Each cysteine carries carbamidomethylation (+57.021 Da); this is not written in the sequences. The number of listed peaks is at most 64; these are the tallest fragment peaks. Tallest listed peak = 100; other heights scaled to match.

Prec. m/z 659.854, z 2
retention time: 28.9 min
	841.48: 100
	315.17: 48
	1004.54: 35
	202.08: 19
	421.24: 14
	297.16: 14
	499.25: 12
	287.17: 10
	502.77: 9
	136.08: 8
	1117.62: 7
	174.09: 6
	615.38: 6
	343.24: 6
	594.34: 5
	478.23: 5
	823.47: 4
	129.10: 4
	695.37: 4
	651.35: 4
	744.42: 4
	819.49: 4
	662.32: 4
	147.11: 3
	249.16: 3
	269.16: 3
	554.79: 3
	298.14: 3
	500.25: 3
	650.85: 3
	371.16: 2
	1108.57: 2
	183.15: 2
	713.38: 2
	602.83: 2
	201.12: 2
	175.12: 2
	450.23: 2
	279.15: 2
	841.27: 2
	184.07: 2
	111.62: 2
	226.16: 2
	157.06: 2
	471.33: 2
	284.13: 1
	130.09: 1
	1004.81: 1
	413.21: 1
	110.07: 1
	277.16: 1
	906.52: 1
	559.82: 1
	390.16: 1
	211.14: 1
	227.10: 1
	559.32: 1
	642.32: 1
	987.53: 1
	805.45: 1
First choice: NSLYPEGSKPVK
P(correct): 99%
Not ruled out: none close
Mods: none | Molecular formula: C59H95N15O19 | Theoretical neutral mass: 1317.6929 Da | Intensity explained: 88% | Protein: Transgelin (Tagln, P37804) | Residues: 67-78 | Precursor neutral mass: 1317.693 Da | Peptide ends: one end was not made by the enzyme | Residues the ladder does not order: G7-S8, P10-V11
Fragment annotation:
- y1-H2O, 129.10
- y1-NH3, 130.09
- immonium Y, 136.08
- y1, 147.11
- a2, 174.09
- b2-H2O, 184.07
- SL internal, 201.12
- b2, 202.08
- KP internal, 226.16
- PE internal, 227.10
- LY-CO internal, 249.16
- LY internal, 277.16
- PEG internal, 284.13
- a3, 287.17
- b3-H2O, 297.16
- b3-NH3, 298.14
- b3, 315.17
- y3, 343.24
- PEGS internal, 371.16
- YPE internal, 390.16
- y8++, 421.24
- a4, 450.23
- y4, 471.33
- b4, 478.23
- PEGSK internal, 499.25
- y9++, 502.77
- y10++, 559.32
- y10++ isotope, 559.82
- y11++, 602.83
- y6, 615.38
- precursor-H2O++, 650.85
- precursor-NH3++, 651.35
- y7, 744.42
- y8-H2O, 823.47
- y8, 841.48
- y9, 1004.54
- y10, 1117.62

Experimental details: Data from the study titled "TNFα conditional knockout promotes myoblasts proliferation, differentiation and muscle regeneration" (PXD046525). Source organism: Mus musculus. Recorded for this sample: material: primary myoblasts; genotype: floxed control (Tnf flox); time: 2 days differentiation; extract: cytoplasmic protein fraction. Digestion enzyme: trypsin. MS/MS on Orbitrap Exploris 480, fragmentation by HCD.